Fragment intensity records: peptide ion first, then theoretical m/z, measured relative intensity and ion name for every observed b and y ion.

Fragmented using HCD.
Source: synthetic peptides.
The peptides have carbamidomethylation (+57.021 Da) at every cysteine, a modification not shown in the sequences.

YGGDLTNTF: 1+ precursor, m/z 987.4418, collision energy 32
221.092 13 b2
267.134 19 y2
278.114 15 b3
381.177 6 y3
393.140 100 b4
482.225 5 y4
506.225 20 b5
607.272 28 b6
721.315 13 b7
822.363 10 b8

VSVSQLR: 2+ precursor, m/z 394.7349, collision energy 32
175.119 31 y1
187.108 30 b2
288.203 6 y2
416.262 10 y3
503.294 83 y4
602.362 97 y5
689.394 100 y6

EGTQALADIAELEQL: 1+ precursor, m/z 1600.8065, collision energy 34
260.160 12 y2
416.178 32 b4
487.215 71 b5
600.299 71 b6
671.336 51 b7
786.363 100 b8
899.447 32 b9
970.484 22 b10
1099.527 17 b11